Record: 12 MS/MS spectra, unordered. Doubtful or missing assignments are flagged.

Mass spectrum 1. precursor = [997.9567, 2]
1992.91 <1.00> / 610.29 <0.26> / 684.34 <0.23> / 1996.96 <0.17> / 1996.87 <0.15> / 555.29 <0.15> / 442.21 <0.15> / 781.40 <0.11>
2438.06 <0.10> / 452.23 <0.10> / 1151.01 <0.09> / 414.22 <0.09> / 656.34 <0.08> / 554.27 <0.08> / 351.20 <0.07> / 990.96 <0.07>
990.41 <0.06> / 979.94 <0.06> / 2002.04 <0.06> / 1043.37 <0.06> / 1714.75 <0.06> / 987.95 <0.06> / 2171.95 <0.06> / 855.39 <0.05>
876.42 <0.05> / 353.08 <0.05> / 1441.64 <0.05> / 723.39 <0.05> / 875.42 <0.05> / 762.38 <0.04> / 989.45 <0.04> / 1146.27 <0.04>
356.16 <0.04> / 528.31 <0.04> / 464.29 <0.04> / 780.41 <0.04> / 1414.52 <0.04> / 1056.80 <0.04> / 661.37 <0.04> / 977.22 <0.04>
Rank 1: (+26)-LAAC(cam)LEGNC(cam)AEGLGTNYR, 40%
Fragment annotation:
y3	452.23
y5	610.29
y6	723.39
y7	780.41
b4	442.21
b5	555.29
b6	684.34
b8	855.39
y7-H2O	762.38
a4	414.22
a6	656.34
precursor-NH3²⁺	989.45

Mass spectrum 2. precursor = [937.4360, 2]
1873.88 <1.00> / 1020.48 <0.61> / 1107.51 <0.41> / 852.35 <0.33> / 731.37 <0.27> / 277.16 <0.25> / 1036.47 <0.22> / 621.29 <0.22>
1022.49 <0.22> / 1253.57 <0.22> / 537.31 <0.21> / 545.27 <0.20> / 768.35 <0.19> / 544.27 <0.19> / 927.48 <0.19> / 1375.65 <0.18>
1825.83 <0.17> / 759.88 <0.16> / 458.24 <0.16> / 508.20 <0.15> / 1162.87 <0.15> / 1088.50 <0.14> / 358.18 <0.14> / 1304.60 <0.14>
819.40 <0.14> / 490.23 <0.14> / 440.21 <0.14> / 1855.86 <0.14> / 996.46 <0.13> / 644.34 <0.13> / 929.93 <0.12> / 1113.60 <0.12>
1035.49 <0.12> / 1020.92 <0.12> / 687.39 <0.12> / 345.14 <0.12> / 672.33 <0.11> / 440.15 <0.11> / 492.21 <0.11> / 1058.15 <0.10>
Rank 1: LYGSEAFATDFQD(-h2o)SAAAK, 25%; else LYGSEAFATDFQDS(-h2o)AAAK, 10%
Same sequence; the site is what is uncertain.
Fragment annotation (first sequence):
y6	544.27
y7	672.33
y8	819.40
y10	1035.49
y12	1253.57
b2	277.16
b6	621.29
b7	768.35
y11-H2O	1088.50

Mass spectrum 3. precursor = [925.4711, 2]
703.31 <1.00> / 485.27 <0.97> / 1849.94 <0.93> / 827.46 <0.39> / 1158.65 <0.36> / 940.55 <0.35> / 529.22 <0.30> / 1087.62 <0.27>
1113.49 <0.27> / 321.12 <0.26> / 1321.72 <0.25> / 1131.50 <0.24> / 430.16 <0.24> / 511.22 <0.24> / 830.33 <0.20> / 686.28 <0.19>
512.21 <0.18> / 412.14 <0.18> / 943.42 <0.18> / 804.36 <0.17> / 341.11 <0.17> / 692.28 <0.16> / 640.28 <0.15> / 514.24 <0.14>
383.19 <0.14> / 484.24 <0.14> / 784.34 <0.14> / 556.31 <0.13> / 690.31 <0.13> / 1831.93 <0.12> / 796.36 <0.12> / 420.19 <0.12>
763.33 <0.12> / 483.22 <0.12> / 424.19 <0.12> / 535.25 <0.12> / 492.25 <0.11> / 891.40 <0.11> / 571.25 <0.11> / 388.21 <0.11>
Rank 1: ENN(deam)AVYAFLGLTAPPGSK, 50%; else EN(deam)NAVYAFLGLTAPPGSK, 45%
Same sequence; the site is what is uncertain.
Fragment annotation (first sequence):
y4	388.21
y5	485.27
y6	556.31
y9	827.46
y10	940.55
y11	1087.62
y12	1158.65
y13	1321.72
b4	430.16
b5	529.22
b6	692.28
b7	763.33
b3-H2O	341.11
b4-H2O	412.14
b5-H2O	511.22
b5-NH3	512.21
precursor	1849.94

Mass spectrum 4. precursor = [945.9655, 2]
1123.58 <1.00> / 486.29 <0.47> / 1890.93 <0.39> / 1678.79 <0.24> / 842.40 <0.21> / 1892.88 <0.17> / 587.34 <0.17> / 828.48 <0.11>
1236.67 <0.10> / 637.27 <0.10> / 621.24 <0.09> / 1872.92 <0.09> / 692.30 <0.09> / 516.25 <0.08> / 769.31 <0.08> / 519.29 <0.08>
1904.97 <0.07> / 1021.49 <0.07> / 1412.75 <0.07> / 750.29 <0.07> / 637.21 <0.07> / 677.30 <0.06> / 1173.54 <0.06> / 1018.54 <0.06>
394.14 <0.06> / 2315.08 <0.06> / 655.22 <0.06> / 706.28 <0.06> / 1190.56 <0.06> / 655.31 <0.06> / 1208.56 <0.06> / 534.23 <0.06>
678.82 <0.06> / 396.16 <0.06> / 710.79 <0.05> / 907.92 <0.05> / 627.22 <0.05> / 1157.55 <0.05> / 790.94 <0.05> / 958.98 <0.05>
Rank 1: VIGN(deam)MGQ(deam)TMEQLTPELK, 75%
Fragment annotation:
y4	486.29
y5	587.34
y7	828.48
y15	1678.79
b5	516.25
precursor	1890.93

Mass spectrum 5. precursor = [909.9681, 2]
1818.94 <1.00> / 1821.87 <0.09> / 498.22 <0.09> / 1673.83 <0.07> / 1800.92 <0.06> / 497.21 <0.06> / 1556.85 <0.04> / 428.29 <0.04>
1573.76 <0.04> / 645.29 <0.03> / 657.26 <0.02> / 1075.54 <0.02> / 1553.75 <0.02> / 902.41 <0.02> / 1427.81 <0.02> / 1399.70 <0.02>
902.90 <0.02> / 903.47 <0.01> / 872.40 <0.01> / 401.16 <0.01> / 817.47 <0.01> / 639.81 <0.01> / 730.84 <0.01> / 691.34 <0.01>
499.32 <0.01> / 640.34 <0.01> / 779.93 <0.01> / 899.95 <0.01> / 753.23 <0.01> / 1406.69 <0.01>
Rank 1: FDEHQSKPEILNLVK + a sodium ion in place of a proton (+21.982 Da) (site open), 40%
Fragment annotation:
y12	1427.81
y13	1556.85
b5	657.26
b7	872.40
b12²⁺	730.84
b13	1573.76
precursor	1818.94

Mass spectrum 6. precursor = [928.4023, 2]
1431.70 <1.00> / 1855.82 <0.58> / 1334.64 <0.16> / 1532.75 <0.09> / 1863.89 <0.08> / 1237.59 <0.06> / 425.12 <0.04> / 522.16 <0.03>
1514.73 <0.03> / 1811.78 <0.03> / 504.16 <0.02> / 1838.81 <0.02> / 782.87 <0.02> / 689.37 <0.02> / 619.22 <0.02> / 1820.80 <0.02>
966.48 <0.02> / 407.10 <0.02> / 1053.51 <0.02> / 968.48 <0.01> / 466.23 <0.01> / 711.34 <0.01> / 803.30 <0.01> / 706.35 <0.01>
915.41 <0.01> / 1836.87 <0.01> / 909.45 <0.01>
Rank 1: C(cys)TTPPPSSGPTYQC(cam)LK, 90%
Backbone bonds with an ion: 8 of 15
Fragment annotation:
y5	711.34
y7	909.45
y8	966.48
y9	1053.51
y11	1237.59
y12	1334.64
y13	1431.70
y14	1532.75
b3	425.12
b4	522.16
b5	619.22
b7	803.30
y14-H2O	1514.73
b3-H2O	407.10
b4-H2O	504.16
precursor	1855.82
int PPPSS	466.23

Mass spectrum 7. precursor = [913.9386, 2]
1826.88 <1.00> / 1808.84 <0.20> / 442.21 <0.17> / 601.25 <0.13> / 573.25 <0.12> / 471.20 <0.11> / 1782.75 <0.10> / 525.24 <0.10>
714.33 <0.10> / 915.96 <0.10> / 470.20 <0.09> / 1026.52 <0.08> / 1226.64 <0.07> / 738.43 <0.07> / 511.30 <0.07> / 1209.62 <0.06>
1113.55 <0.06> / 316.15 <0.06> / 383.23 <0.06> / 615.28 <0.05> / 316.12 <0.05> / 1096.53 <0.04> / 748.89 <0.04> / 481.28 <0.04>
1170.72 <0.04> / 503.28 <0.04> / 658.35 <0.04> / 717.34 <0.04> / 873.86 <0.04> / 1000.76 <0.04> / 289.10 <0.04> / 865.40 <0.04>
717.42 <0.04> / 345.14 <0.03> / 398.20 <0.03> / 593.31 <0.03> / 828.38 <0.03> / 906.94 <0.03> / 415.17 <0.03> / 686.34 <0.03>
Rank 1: PGEWMLSC(cam)QNLNHLK, 99%
Backbone bonds with an ion: 7 of 14
Fragment annotation:
y4	511.30
y6	738.43
y8	1026.52
y9	1113.55
y10	1226.64
y14²⁺	865.40
b4	470.20
b5	601.25
b6	714.33
y9-NH3	1096.53
y10-NH3	1209.62
y13-NH3²⁺	828.38
a4	442.21
a5	573.25
a6	686.34
precursor	1826.88

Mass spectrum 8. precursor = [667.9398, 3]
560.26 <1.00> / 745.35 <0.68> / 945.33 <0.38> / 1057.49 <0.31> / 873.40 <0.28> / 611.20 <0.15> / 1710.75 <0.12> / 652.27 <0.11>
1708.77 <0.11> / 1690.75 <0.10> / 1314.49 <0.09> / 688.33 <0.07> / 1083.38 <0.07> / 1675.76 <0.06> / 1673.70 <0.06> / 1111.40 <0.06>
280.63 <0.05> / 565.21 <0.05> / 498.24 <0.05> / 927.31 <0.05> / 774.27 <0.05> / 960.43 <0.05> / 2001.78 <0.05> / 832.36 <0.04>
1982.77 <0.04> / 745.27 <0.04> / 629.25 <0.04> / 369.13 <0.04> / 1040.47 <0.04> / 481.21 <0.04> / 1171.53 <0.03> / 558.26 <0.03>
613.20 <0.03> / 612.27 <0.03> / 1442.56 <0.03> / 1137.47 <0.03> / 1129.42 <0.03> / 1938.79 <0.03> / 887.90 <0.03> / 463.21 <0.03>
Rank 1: C(cys)APGYYGNPSQGQPC(cam)QR, 85%
Backbone bonds with an ion: 11 of 16
Fragment annotation:
y3	463.21
y4	560.26
y4²⁺	280.63
y5	688.33
y6	745.35
y7	873.40
y8	960.43
y9	1057.49
y10	1171.53
y15	1708.77
b5	611.20
b6	774.27
b8	945.33
b10	1129.42
b12	1314.49
b13	1442.56
y9-NH3	1040.47
y15-H2O	1690.75
b8-H2O	927.31
b10-H2O	1111.40
int PGYY	481.21
int PSQGQ	498.24
int PGYYGN	652.27

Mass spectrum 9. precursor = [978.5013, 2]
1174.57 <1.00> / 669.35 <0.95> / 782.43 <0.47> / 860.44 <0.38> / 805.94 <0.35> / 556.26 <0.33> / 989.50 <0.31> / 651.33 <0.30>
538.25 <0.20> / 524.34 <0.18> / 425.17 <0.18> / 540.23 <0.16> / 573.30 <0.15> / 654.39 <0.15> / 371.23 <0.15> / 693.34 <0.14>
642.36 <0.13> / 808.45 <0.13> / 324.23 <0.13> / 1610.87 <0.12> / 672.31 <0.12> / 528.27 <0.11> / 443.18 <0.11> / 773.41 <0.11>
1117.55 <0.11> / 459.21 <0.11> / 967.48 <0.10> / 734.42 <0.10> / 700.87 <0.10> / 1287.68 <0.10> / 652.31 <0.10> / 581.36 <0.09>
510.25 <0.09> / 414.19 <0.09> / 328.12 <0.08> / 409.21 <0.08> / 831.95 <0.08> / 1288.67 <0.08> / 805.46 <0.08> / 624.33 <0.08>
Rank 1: EESPLLIGQQ(deam)STVSDVPR, 98%
Backbone bonds with an ion: 11 of 17
Fragment annotation:
y3	371.23
y5	573.30
y7	773.41
y8	860.44
y9	989.50
y10	1117.55
y11	1174.57
y13²⁺	700.87
y15	1610.87
y15²⁺	805.94
b4	443.18
b5	556.26
b6	669.35
b7	782.43
b3-H2O	328.12
b4-H2O	425.17
b5-H2O	538.25
b6-H2O	651.33
a5	528.27
int PLL	324.23

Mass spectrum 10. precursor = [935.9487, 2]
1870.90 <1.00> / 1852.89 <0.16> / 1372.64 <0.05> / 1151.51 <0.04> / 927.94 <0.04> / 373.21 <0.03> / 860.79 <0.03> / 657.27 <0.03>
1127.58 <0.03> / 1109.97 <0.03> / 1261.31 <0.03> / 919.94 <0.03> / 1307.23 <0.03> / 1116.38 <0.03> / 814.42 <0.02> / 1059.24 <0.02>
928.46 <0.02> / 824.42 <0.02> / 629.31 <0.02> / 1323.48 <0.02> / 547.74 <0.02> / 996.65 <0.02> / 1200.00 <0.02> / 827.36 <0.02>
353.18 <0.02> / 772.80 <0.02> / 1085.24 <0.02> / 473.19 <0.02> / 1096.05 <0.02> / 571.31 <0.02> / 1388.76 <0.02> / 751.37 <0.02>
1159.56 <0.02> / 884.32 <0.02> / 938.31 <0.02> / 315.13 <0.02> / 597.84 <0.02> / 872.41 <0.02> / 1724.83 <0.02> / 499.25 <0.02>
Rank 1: EQLQDMGLVDLFSPEK, carrying a sodium ion in place of a proton (+21.982 Da) at an undetermined site, 35%
Fragment annotation:
y3	373.21
y12	1372.64
b4	499.25
b10	1151.51
y15-NH3	1724.83
b3-H2O	353.18
precursor	1870.90

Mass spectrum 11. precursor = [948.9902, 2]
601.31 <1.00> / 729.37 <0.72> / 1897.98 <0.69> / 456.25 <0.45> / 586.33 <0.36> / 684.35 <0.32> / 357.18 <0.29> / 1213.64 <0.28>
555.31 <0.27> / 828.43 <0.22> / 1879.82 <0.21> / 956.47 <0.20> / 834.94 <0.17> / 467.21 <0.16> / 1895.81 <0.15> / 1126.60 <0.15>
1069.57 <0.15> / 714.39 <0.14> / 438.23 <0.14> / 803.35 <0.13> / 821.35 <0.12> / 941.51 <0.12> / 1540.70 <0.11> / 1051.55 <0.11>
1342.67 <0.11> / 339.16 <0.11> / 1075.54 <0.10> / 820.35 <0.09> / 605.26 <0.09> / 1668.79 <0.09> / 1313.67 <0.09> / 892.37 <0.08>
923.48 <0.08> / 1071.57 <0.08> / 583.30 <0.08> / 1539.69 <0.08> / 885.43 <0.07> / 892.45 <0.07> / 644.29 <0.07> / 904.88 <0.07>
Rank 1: no peptide assigned

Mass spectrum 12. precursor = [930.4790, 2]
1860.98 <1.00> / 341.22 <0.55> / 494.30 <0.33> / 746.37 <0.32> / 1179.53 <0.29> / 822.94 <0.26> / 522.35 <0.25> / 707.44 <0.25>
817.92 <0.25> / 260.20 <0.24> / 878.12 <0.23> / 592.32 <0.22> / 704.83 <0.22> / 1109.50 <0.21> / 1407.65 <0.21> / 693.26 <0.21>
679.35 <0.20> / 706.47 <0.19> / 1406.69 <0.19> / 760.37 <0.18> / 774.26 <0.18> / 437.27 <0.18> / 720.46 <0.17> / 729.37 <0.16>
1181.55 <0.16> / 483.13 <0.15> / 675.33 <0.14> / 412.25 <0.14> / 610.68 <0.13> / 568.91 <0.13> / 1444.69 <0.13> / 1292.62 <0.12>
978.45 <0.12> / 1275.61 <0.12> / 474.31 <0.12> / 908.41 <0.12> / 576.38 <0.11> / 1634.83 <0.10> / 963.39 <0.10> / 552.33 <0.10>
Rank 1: LNLIGGLAMAC(cam)HDSFLK, 85%
Backbone bonds with an ion: 7 of 16
Fragment annotation:
y2	260.20
y4	494.30
y6	746.37
y10	1179.53
y11	1292.62
y12²⁺	675.33
y14²⁺	760.37
b3	341.22
y6-NH3	729.37
b4-NH3	437.27

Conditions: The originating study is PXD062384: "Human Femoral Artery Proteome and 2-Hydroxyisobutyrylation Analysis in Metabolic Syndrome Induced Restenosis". Source species: Homo sapiens. Peptides were produced with trypsin as the protease. Run on timsTOF Pro. The peak lists were processed by MaxQuant, which moves fragments of known charge to their 1+ m/z.